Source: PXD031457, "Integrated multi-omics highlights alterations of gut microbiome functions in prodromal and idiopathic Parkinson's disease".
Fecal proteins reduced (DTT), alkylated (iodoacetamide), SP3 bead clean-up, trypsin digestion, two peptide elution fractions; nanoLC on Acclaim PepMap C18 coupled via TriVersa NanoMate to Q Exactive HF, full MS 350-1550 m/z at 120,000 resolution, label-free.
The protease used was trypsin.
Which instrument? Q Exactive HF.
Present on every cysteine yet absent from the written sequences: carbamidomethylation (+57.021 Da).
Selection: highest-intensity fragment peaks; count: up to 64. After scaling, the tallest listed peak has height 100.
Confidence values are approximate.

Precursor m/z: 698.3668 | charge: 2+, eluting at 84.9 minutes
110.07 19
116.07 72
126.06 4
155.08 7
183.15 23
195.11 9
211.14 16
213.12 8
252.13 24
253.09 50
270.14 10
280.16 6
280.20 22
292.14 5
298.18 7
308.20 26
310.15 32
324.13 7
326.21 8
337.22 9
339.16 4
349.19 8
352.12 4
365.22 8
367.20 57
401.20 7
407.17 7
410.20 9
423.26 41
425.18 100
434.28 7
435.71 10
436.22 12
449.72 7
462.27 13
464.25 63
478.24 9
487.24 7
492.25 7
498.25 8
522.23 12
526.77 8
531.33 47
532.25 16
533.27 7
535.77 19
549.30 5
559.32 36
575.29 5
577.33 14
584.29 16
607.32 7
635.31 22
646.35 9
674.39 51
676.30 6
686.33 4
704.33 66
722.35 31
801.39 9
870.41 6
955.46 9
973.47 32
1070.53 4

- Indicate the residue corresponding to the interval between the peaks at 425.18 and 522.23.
  Observed difference: 97.05. Matching residue: proline (P). Residue mass: 97.05.

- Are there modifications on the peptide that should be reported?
  No, none.

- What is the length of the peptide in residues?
  A total of 14 residues.

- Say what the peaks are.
  110.07 = imm(H), 116.07 = y1, 155.08 = b2-H2O, 195.11 = internal PP, 211.14 = y2-H2O, 252.13 = internal PPG, 253.09 = internal HD, 280.16 = internal PIS-H2O, 292.14 = b3-H2O, 298.18 = internal PIS, 308.20 = y3-H2O, 310.15 = b3, 324.13 = internal AHD, 326.21 = y3, 339.16 = internal SPPG, 349.19 = internal PPGP, 365.22 = internal GPPI, 401.20 = b8-H2O 2+, 407.17 = b4-H2O, 410.20 = b8 2+, 423.26 = y4, 425.18 = b4, 449.72 = b9-H2O 2+, 462.27 = internal PGPPI, 478.24 = b10-H2O 2+, 487.24 = b10 2+, 522.23 = b5, 535.77 = b11 2+, 549.30 = internal PISPPG, 559.32 = internal PPGPPI, 575.29 = b12-H2O 2+, 577.33 = y6, 584.29 = b12 2+, 607.32 = a6, 635.31 = b6, 674.39 = y7, 704.33 = b7-H2O, 722.35 = b7, 801.39 = b8-H2O, 955.46 = b10-H2O, 973.47 = b10, 1070.53 = b11

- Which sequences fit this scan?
  TAHDPISPPGPPIP 99%

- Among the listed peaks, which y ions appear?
  y1, y3, y4, y6 and y7.

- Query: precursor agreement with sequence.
  theoretical_mz=698.3670; error=-0.3 ppm.

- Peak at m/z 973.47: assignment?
  For m/z 973.47, the assignment is b10: the first 10 residues (TAHDPISPPG), charge 1+.

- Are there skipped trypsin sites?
  No, none.